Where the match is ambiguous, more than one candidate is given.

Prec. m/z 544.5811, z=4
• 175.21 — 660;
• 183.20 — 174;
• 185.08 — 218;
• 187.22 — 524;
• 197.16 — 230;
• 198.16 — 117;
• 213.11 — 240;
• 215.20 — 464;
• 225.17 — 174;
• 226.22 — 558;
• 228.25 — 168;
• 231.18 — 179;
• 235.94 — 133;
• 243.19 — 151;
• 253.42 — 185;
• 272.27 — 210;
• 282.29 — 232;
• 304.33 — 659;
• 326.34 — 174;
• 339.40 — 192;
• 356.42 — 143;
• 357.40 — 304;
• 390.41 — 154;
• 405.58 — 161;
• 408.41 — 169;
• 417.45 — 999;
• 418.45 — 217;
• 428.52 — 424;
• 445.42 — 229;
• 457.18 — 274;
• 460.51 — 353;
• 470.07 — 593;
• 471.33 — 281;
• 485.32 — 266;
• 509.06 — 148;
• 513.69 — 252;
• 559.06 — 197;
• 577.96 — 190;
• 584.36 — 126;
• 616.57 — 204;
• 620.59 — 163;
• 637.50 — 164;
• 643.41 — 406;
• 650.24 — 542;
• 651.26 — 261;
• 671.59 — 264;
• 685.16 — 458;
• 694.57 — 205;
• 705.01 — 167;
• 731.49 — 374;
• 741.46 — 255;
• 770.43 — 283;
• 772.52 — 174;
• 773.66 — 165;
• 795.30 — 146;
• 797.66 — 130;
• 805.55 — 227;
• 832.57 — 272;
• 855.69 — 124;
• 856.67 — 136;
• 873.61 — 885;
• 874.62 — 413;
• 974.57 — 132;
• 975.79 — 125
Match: INKPIAGLAQSHLTFVKPLK
ID confidence: confident, 99%
Calculated mass: 2174.2939 Da | Precursor mass error: +0.6 ppm | Backbone bonds with an ion: 11 of 19 | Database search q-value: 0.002 | From protein: Assembly factor for spindle microtubules (ASPM, A0A8V0Y0G6) | Species: Gallus gallus | Measured neutral mass: 2174.295 Da | Order not shown by the fragments: I1-N2, P4-I5, A9-L13, P18-K20
Fragment assignments:
• 175.21 — 660 (unknown);
• 183.20 — 174 (unknown);
• 185.08 — 218 (unknown);
• 187.22 — 524 (unknown);
• 197.16 — 230 (unknown);
• 198.16 — 117 (unknown);
• 213.11 — 240 (unknown);
• 215.20 — 464 (unknown);
• 225.17 — 174 (unknown);
• 226.22 — 558 (unknown);
• 228.25 — 168 (b2);
• 231.18 — 179 (unknown);
• 235.94 — 133 (unknown);
• 243.19 — 151 (y2-17 or y4^2+);
• 253.42 — 185 (unknown);
• 272.27 — 210 (unknown);
• 282.29 — 232 (unknown);
• 304.33 — 659 (unknown);
• 326.34 — 174 (unknown);
• 339.40 — 192 (unknown);
• 356.42 — 143 (b3);
• 357.40 — 304 (y3);
• 390.41 — 154 (unknown);
• 405.58 — 161 (unknown);
• 408.41 — 169 (unknown);
• 417.45 — 999 (unknown);
• 418.45 — 217 (unknown);
• 428.52 — 424 (unknown);
• 445.42 — 229 (unknown);
• 457.18 — 274 (y12^3+);
• 460.51 — 353 (unknown);
• 470.07 — 593 (unknown);
• 471.33 — 281 (unknown);
• 485.32 — 266 (y4);
• 509.06 — 148 (unknown);
• 513.69 — 252 (unknown);
• 559.06 — 197 (unknown);
• 577.96 — 190 (unknown);
• 584.36 — 126 (y5);
• 616.57 — 204 (unknown);
• 620.59 — 163 (unknown);
• 637.50 — 164 (b6);
• 643.41 — 406 (unknown);
• 650.24 — 542 (y18^3+);
• 651.26 — 261 (unknown);
• 671.59 — 264 (unknown);
• 685.16 — 458 (y12^2+);
• 694.57 — 205 (b7);
• 705.01 — 167 (unknown);
• 731.49 — 374 (y6);
• 741.46 — 255 (y13^2+);
• 770.43 — 283 (y14^2+);
• 772.52 — 174 (unknown);
• 773.66 — 165 (unknown);
• 795.30 — 146 (unknown);
• 797.66 — 130 (unknown);
• 805.55 — 227 (y15^2+);
• 832.57 — 272 (y7);
• 855.69 — 124 (unknown);
• 856.67 — 136 (unknown);
• 873.61 — 885 (unknown);
• 874.62 — 413 (unknown);
• 974.57 — 132 (y18^2+);
• 975.79 — 125 (unknown)

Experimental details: The sample comes from Gallus gallus. The study uses SILAC-based quantitative proteomics to characterise the protein composition of the mitotic chromosome scaffold in chicken cells. Heavy-labelled (Arg10/Lys8) and light samples are mixed and measured together, so each run holds several conditions. Peptides were produced with trypsin as the protease. Instrument: LTQ Orbitrap Velos. Fragment tolerance: 0.5 m/z.